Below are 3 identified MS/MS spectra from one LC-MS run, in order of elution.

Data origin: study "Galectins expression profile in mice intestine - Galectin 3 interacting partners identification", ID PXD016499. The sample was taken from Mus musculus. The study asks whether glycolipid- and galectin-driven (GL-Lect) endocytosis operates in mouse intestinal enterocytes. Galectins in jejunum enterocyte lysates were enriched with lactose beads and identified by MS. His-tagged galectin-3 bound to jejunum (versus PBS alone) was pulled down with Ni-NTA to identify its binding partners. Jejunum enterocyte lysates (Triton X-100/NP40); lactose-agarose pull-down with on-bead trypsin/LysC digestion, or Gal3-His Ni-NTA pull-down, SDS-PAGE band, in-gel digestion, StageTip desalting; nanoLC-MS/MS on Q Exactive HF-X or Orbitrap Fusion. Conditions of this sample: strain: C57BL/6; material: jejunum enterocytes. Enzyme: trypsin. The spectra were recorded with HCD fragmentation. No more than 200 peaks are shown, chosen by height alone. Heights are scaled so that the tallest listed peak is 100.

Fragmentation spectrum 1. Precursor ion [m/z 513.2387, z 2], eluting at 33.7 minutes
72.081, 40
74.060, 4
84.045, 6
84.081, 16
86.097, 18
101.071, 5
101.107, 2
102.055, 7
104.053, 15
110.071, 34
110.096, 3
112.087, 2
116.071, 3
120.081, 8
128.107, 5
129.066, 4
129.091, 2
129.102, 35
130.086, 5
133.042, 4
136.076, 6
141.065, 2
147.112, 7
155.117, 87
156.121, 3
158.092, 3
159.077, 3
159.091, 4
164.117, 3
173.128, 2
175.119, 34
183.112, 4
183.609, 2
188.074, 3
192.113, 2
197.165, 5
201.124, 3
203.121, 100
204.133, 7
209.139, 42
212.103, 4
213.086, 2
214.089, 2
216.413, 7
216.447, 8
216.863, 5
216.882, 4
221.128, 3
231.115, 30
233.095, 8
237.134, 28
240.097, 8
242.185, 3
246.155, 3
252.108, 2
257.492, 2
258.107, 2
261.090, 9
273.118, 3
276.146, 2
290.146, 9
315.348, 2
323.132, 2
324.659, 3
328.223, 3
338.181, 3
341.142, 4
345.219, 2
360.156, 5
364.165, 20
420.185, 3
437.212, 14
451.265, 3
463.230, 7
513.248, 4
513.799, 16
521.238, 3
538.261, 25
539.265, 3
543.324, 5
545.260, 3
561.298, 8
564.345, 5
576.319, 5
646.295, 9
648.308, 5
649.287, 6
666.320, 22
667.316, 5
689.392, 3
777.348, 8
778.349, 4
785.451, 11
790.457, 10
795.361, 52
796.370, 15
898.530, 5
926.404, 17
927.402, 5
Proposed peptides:
#1 VMEQTFDR (99%)
Assigned peaks:
175.119,y1
290.146,y2
437.212,y3
538.261,y4
666.320,y5
795.361,y6
926.404,y7
231.115,b2
360.156,b3
158.092,y1-NH3
273.118,y2-NH3
420.185,y3-NH3
521.238,y4-NH3
648.308,y5-H2O
649.287,y5-NH3
324.659,y5-H2O++
777.348,y6-H2O
203.121,a2
233.095,internal ME-CO
240.097,internal EQ-H2O
258.107,internal EQ
261.090,internal ME
72.081,imm. V
74.060,imm. T
84.045,imm. E-H2O
101.071,imm. Q
102.055,imm. E
104.053,imm. M
112.087,imm. R-NH3
120.081,imm. F
539.265,y4 isotope
778.349,y6-H2O isotope
796.370,y6 isotope
927.402,y7 isotope

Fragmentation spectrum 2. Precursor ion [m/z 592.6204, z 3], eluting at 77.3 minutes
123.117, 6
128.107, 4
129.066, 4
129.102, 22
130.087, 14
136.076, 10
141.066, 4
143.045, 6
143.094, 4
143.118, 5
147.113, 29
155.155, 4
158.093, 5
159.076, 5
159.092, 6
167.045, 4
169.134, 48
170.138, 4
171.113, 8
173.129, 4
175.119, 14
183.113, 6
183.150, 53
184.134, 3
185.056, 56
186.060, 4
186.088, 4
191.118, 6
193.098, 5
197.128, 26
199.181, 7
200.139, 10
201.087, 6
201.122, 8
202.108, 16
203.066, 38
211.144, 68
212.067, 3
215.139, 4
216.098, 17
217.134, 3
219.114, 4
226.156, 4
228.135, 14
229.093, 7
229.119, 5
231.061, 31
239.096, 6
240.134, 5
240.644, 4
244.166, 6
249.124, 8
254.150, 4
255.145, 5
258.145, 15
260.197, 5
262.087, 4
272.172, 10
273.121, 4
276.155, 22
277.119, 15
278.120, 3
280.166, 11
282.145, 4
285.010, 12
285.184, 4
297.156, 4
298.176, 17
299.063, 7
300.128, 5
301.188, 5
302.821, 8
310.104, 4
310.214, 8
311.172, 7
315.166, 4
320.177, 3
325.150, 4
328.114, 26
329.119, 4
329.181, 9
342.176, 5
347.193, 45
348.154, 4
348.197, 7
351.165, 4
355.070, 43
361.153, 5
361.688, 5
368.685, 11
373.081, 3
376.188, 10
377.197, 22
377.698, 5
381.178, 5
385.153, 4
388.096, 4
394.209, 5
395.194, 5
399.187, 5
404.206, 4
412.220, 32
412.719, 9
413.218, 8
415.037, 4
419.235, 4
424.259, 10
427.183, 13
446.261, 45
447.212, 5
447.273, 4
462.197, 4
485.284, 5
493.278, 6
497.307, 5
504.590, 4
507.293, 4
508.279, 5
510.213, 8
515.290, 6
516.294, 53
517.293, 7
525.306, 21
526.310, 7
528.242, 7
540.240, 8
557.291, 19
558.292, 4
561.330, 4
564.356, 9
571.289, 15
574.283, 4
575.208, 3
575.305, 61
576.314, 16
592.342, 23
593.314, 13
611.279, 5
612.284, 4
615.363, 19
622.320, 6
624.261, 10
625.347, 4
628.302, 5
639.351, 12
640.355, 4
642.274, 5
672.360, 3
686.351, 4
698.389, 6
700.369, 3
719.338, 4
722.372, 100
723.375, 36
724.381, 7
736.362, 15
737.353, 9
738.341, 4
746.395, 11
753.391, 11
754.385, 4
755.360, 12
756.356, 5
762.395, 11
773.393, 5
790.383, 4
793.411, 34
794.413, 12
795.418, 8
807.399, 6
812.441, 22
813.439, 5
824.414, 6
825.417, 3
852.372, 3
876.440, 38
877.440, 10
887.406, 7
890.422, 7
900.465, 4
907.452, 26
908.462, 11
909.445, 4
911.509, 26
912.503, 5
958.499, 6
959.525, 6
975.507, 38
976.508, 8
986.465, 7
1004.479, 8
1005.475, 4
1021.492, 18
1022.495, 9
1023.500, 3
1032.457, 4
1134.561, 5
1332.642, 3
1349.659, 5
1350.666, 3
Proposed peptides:
#1 DDPVTNLNNAFEVAEK (99%)
Assigned peaks:
147.113,y1
276.155,y2
347.193,y3
446.261,y4
575.305,y5
722.372,y6
361.688,y6++
793.411,y7
907.452,y8
1021.492,y9
1349.659,y12
773.393,y14++
231.061,b2
328.114,b3
427.183,b4
642.274,b6
755.360,b7
129.102,y1-H2O
130.087,y1-NH3
258.145,y2-H2O
329.181,y3-H2O
557.291,y5-H2O
890.422,y8-NH3
1332.642,y12-NH3
310.104,b3-H2O
624.261,b6-H2O
737.353,b7-H2O
852.372,b8-NH3
203.066,a2
399.187,a4
280.166,internal PVT-H2O
297.156,internal VTN-H2O
298.176,internal PVT
300.128,internal NNA
315.166,internal VTN
342.176,internal NLN
348.154,internal AFE
376.188,internal FEV
412.220,internal PVTN
413.218,internal LNNA
462.197,internal NAFE
525.306,internal PVTNL
639.351,internal PVTNLN
329.119,b3 isotope
348.197,y3 isotope
526.310,internal PVTNL isotope
558.292,y5-H2O isotope
576.314,y5 isotope
640.355,internal PVTNLN isotope
723.375,y6 isotope
724.381,y6 2nd isotope
756.356,b7 isotope
794.413,y7 isotope
795.418,y7 2nd isotope
908.462,y8 isotope
1022.495,y9 isotope
1023.500,y9 2nd isotope
1350.666,y12 isotope

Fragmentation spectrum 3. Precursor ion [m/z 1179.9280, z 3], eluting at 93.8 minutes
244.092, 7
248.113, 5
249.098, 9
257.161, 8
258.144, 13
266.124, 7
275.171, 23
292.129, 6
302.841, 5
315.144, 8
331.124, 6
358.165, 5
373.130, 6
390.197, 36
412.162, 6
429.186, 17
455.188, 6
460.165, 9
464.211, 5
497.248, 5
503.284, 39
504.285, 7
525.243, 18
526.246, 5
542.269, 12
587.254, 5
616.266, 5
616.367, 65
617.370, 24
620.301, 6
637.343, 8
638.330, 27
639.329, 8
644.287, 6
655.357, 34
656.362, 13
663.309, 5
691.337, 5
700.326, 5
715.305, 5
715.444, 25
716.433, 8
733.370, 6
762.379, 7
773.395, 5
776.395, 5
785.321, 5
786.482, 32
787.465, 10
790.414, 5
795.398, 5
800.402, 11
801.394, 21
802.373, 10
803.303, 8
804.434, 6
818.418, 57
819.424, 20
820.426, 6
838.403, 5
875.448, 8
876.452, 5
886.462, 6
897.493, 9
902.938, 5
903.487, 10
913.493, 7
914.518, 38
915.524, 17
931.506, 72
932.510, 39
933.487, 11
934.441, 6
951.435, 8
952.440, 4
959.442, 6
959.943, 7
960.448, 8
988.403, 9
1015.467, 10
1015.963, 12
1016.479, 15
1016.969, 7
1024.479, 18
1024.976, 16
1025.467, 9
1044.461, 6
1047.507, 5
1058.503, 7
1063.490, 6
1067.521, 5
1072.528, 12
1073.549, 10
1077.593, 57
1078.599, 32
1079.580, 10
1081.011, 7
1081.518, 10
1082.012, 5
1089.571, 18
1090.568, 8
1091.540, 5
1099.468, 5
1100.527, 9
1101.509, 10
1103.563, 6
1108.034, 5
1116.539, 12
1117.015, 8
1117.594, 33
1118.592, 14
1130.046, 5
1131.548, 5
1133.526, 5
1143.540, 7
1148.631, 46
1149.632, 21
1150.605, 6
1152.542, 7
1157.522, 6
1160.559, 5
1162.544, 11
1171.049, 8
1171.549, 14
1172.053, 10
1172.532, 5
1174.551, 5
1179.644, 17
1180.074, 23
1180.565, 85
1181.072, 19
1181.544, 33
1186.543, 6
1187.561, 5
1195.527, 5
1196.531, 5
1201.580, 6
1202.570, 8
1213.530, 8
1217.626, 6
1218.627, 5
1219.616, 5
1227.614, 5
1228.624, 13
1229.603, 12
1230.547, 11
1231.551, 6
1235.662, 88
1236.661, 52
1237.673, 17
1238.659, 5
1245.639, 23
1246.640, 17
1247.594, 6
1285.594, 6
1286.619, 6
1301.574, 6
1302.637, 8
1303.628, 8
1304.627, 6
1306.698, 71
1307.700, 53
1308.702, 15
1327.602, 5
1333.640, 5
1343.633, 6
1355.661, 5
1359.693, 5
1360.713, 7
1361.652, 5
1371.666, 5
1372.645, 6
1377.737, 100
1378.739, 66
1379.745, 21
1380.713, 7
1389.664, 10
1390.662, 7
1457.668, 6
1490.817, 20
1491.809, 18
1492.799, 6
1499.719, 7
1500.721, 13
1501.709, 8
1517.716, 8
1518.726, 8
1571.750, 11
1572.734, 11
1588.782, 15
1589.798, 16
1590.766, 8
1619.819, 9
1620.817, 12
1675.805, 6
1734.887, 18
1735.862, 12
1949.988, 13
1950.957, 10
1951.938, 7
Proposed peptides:
#1 QHYLLYIWQGSQASQDEIAASAYQAVLLDQK (99%)
Assigned peaks:
275.171,y2
390.197,y3
503.284,y4
616.367,y5
715.444,y6
786.482,y7
914.518,y8
1077.593,y9
1148.631,y10
1235.662,y11
1306.698,y12
1377.737,y13
1490.817,y14
1734.887,y16
1949.988,y18
266.124,b2
429.186,b3
542.269,b4
655.357,b5
818.418,b6
931.506,b7
1117.594,b8
1245.639,b9
1588.782,b13
1675.805,b14
838.403,b14++
1024.479,b17++
1081.011,b18++
1116.539,b19++
257.161,y2-H2O
258.144,y2-NH3
897.493,y8-NH3
1360.713,y13-NH3
1202.570,y23-NH3++
248.113,b2-H2O
249.098,b2-NH3
412.162,b3-NH3
525.243,b4-NH3
637.343,b5-H2O
638.330,b5-NH3
800.402,b6-H2O
801.394,b6-NH3
913.493,b7-H2O
1227.614,b9-H2O
1228.624,b9-NH3
1371.666,b11-H2O
1372.645,b11-NH3
1499.719,b12-H2O
1500.721,b12-NH3
1571.750,b13-NH3
951.435,b16-NH3++
1015.467,b17-H2O++
1108.034,b19-NH3++
1143.540,b20-NH3++
244.092,internal QD
292.129,internal YQ
315.144,internal WQ
331.124,internal SQD
460.165,internal SQDE
504.285,y4 isotope
526.246,b4-NH3 isotope
617.370,y5 isotope
639.329,b5-NH3 isotope
656.362,b5 isotope
819.424,b6 isotope
820.426,b6 2nd isotope
915.524,y8 isotope
932.510,b7 isotope
1015.963,b17-H2O++ isotope
1024.976,b17++ isotope
1078.599,y9 isotope
1081.518,b18++ isotope
1082.012,b18++ 2nd isotope
1118.592,b8 isotope
1149.632,y10 isotope
1236.661,y11 isotope
1237.673,y11 2nd isotope
1246.640,b9 isotope
1307.700,y12 isotope
1308.702,y12 2nd isotope
1378.739,y13 isotope
1379.745,y13 2nd isotope
1491.809,y14 isotope
1492.799,y14 2nd isotope
1589.798,b13 isotope